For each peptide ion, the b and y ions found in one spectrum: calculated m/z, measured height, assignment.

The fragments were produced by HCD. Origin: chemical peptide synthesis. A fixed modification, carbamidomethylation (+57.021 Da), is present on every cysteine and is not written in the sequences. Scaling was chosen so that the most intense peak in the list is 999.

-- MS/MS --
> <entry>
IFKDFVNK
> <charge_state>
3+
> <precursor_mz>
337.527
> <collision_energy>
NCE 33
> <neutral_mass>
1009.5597
Mass | relative abundance | annotation
--- | --- | ---
147.113 | 390 | y1
261.156 | 999 | y2
360.224 | 280 | y3
375.711 | 90 | y6++
449.245 | 20 | y7++
507.293 | 240 | y4
622.320 | 619 | y5
750.414 | 220 | y6

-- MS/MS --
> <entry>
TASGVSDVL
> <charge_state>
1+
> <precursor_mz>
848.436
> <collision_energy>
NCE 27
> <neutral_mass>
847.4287
Mass | relative abundance | annotation
--- | --- | ---
173.092 | 100 | b2
231.170 | 100 | y2
260.124 | 110 | b3
317.146 | 410 | b4
416.214 | 719 | b5
433.229 | 110 | y4
503.246 | 170 | b6
618.273 | 999 | b7
676.351 | 110 | y7
717.341 | 539 | b8

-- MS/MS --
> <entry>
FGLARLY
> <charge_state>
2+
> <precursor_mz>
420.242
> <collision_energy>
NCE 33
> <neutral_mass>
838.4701
Mass | relative abundance | annotation
--- | --- | ---
182.081 | 30 | y1
205.097 | 120 | b2
295.165 | 30 | y2
451.266 | 60 | y3
522.303 | 400 | y4
545.319 | 40 | b5
635.388 | 310 | y5
692.409 | 999 | y6

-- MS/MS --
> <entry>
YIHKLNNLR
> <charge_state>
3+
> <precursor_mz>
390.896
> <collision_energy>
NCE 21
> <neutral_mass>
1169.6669
Mass | relative abundance | annotation
--- | --- | ---
277.155 | 50 | b2
379.238 | 80 | y6++
385.221 | 100 | b6++
402.246 | 20 | y3
414.214 | 10 | b3
447.767 | 999 | y7++
504.309 | 150 | y8++
516.289 | 20 | y4
629.373 | 70 | y5
757.468 | 40 | y6

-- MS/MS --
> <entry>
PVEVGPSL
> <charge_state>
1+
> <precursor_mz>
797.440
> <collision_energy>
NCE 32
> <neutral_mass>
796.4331
Mass | relative abundance | annotation
--- | --- | ---
197.128 | 340 | b2
316.187 | 370 | y3
326.171 | 999 | b3
373.208 | 280 | y4
425.239 | 320 | b4
472.277 | 170 | y5
482.261 | 140 | b5
601.319 | 50 | y6
666.346 | 50 | b7

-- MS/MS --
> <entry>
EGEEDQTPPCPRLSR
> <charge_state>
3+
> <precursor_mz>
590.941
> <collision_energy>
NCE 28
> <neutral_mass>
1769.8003
Mass | relative abundance | annotation
--- | --- | ---
187.071 | 30 | b2
314.698 | 20 | y5++
316.114 | 30 | b3
394.713 | 10 | y6++
443.240 | 70 | y7++
491.766 | 999 | y8++
542.290 | 340 | y9++
560.183 | 10 | b5
606.319 | 200 | y10++
663.833 | 290 | y11++
728.354 | 160 | y12++
792.875 | 30 | y13++
821.386 | 30 | y14++

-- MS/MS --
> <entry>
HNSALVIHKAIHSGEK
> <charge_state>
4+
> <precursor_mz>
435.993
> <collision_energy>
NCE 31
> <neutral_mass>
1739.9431
Mass | relative abundance | annotation
--- | --- | ---
147.113 | 312 | y1
252.109 | 302 | b2
276.155 | 52 | y2
279.138 | 114 | y5++
311.669 | 21 | b6++
333.177 | 125 | y3
336.186 | 187 | y9+++
339.141 | 135 | b3
373.880 | 104 | y10+++
406.903 | 73 | y11+++
410.178 | 489 | b4
420.209 | 541 | y4
435.246 | 219 | y8++
436.741 | 166 | b8++
441.254 | 135 | b12+++
489.272 | 21 | b14+++
497.288 | 114 | y14+++
500.788 | 31 | b9++
503.775 | 895 | y9++
523.262 | 999 | b5
532.286 | 125 | b15+++
536.307 | 73 | b10++
557.268 | 219 | y5
560.317 | 395 | y10++
592.849 | 21 | b11++
609.851 | 177 | y11++
622.331 | 603 | b6
666.393 | 104 | y12++
670.352 | 125 | y6
701.912 | 62 | y13++
735.415 | 135 | b7
741.389 | 437 | y7
745.428 | 31 | y14++
869.484 | 291 | y8
1006.543 | 62 | y9

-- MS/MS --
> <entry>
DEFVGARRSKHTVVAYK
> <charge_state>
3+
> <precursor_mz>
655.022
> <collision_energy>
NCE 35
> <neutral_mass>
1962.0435
Mass | relative abundance | annotation
--- | --- | ---
147.113 | 999 | y1
245.077 | 300 | b2
310.176 | 450 | y2
381.213 | 130 | y3
392.145 | 100 | b3
466.241 | 20 | b8++
480.282 | 70 | y4
573.804 | 50 | b10++
579.350 | 20 | y5
680.398 | 20 | y6
692.858 | 60 | b12++
736.926 | 30 | y13++
742.392 | 250 | b13++
775.373 | 30 | b7
786.460 | 50 | y14++
791.926 | 410 | b14++
827.445 | 869 | b15++
908.976 | 360 | b16++

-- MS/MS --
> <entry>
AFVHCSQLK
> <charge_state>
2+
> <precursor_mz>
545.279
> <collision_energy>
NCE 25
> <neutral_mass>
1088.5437
Mass | relative abundance | annotation
--- | --- | ---
147.113 | 180 | y1
219.113 | 539 | b2
260.197 | 100 | y2
318.181 | 90 | b3
386.692 | 879 | y6++
388.255 | 20 | y3
415.684 | 50 | b7++
436.226 | 999 | y7++
455.240 | 170 | b4
475.287 | 120 | y4
509.761 | 320 | y8++
615.271 | 70 | b5
635.318 | 519 | y5
702.303 | 30 | b6
772.377 | 759 | y6
830.361 | 170 | b7
871.445 | 330 | y7
943.445 | 170 | b8

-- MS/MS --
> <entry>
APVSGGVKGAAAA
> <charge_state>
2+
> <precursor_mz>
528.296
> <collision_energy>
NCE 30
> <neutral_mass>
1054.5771
Mass | relative abundance | annotation
--- | --- | ---
161.092 | 190 | y2
169.097 | 619 | b2
232.129 | 30 | y3
268.166 | 280 | b3
355.198 | 150 | b4
412.219 | 30 | b5
412.735 | 50 | b10++
448.253 | 210 | b11++
483.772 | 180 | b12++
488.283 | 100 | y6
492.777 | 669 | y12++
568.309 | 90 | b7
587.351 | 30 | y7
644.373 | 80 | y8
696.404 | 40 | b8
701.394 | 290 | y9
753.425 | 30 | b9
788.426 | 999 | y10
824.462 | 70 | b10
887.495 | 380 | y11
895.500 | 180 | b11
966.537 | 40 | b12
984.547 | 40 | y12

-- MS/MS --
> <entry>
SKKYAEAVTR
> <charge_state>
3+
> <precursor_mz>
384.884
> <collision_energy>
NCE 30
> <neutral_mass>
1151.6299
Mass | relative abundance | annotation
--- | --- | ---
175.119 | 220 | y1
188.121 | 60 | y3++
216.134 | 130 | b2
276.167 | 749 | y2
354.190 | 60 | b6++
375.235 | 709 | y3
389.708 | 100 | b7++
446.272 | 999 | y4
469.259 | 140 | y8++
507.293 | 60 | b4
533.306 | 120 | y9++
575.315 | 340 | y5
578.330 | 70 | b5
646.352 | 140 | y6
778.409 | 60 | b7
809.415 | 130 | y7

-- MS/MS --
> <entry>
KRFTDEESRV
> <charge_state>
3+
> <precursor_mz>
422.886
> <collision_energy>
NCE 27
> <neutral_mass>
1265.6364
Mass | relative abundance | annotation
--- | --- | ---
118.086 | 40 | y1
324.677 | 380 | b5++
361.219 | 869 | y3
389.198 | 140 | b6++
490.262 | 999 | y4
533.319 | 130 | b4
569.778 | 360 | y9++
619.305 | 729 | y5
648.346 | 170 | b5
734.332 | 260 | y6
777.389 | 50 | b6
835.379 | 50 | y7

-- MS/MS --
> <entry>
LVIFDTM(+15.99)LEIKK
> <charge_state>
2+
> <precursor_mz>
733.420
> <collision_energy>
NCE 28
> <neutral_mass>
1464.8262
Mass | relative abundance | annotation
--- | --- | ---
147.113 | 80 | y1
213.160 | 849 | b2
275.208 | 120 | y2
326.244 | 240 | b3
388.292 | 80 | y3
439.754 | 10 | y7++
473.312 | 20 | b4
497.268 | 40 | y8++
517.334 | 50 | y4
570.802 | 250 | y9++
588.339 | 30 | b5
627.344 | 999 | y10++
630.419 | 30 | y5
676.878 | 140 | y11++
689.387 | 10 | b6
777.454 | 50 | y6
836.422 | 20 | b7
878.502 | 160 | y7
949.506 | 20 | b8
993.529 | 360 | y8
1078.549 | 50 | b9
1140.597 | 649 | y9
1191.633 | 30 | b10
1253.681 | 500 | y10